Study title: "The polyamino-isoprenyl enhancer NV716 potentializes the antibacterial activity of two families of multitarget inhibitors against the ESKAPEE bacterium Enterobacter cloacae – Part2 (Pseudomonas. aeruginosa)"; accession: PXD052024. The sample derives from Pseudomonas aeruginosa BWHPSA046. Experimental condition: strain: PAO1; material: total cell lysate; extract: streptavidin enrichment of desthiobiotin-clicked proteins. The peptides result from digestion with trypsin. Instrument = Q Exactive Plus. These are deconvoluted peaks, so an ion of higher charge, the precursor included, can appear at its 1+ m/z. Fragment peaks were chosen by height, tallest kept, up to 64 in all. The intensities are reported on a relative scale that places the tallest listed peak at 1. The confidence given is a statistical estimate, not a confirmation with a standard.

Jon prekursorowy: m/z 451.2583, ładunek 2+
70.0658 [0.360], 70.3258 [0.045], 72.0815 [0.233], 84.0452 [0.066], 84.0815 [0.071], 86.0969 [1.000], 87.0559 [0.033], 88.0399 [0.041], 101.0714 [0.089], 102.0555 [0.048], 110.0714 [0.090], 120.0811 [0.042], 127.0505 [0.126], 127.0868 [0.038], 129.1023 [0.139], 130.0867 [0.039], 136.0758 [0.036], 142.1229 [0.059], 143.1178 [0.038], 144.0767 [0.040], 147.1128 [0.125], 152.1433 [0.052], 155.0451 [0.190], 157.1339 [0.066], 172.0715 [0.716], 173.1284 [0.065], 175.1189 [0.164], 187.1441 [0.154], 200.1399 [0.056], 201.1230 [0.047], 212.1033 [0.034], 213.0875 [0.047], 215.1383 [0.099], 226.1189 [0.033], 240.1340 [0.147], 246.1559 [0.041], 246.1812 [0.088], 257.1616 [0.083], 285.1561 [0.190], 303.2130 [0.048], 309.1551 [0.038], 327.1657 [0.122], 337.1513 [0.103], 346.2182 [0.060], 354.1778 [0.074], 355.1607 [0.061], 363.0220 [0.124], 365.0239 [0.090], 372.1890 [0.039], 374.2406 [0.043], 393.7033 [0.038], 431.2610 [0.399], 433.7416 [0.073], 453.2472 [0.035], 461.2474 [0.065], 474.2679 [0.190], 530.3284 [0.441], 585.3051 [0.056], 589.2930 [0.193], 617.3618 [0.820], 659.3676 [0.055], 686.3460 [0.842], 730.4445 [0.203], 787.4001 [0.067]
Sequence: GNLSVGGAVK - very high, 99%
Modifications: none
Calculated mass: 900.5029 Da
Mass error: -0.9 ppm
Share of listed intensity explained: 56%
Cleavages seen: 8 of 9
From protein: Alanine--tRNA ligase (alaS, Q9I553)
Position in protein: 538-547
Observed mass: 900.502 Da
Residues whose order the peaks leave open: G1-N2
Ions assigned:
70.0658 [0.360] (unknown), 70.3258 [0.045] (unknown), 72.0815 [0.233] (imm V), 84.0452 [0.066] (unknown), 84.0815 [0.071] (imm K-NH3), 86.0969 [1.000] (imm L/I), 87.0559 [0.033] (imm N), 88.0399 [0.041] (unknown), 101.0714 [0.089] (unknown), 102.0555 [0.048] (unknown), 110.0714 [0.090] (unknown), 120.0811 [0.042] (unknown), 127.0505 [0.126] (unknown), 127.0868 [0.038] (unknown), 129.1023 [0.139] (y1-H2O), 130.0867 [0.039] (y1-NH3), 136.0758 [0.036] (unknown), 142.1229 [0.059] (unknown), 143.1178 [0.038] (unknown), 144.0767 [0.040] (a2), 147.1128 [0.125] (y1), 152.1433 [0.052] (unknown), 155.0451 [0.190] (b2-NH3), 157.1339 [0.066] (unknown), 172.0715 [0.716] (b2), 173.1284 [0.065] (int. LS-CO), 175.1189 [0.164] (unknown), 187.1441 [0.154] (unknown), 200.1399 [0.056] (unknown), 201.1230 [0.047] (int. LS), 212.1033 [0.034] (unknown), 213.0875 [0.047] (unknown), 215.1383 [0.099] (unknown), 226.1189 [0.033] (unknown), 240.1340 [0.147] (unknown), 246.1559 [0.041] (unknown), 246.1812 [0.088] (y2), 257.1616 [0.083] (a3), 285.1561 [0.190] (b3), 303.2130 [0.048] (unknown), 309.1551 [0.038] (unknown), 327.1657 [0.122] (unknown), 337.1513 [0.103] (unknown), 346.2182 [0.060] (unknown), 354.1778 [0.074] (b4-H2O), 355.1607 [0.061] (b4-NH3), 363.0220 [0.124] (unknown), 365.0239 [0.090] (unknown), 372.1890 [0.039] (b4), 374.2406 [0.043] (y4), 393.7033 [0.038] (unknown), 431.2610 [0.399] (y5), 433.7416 [0.073] (unknown), 453.2472 [0.035] (b5-H2O), 461.2474 [0.065] (unknown), 474.2679 [0.190] (unknown), 530.3284 [0.441] (y6), 585.3051 [0.056] (b7), 589.2930 [0.193] (unknown), 617.3618 [0.820] (y7), 659.3676 [0.055] (unknown), 686.3460 [0.842] (unknown), 730.4445 [0.203] (y8), 787.4001 [0.067] (unknown)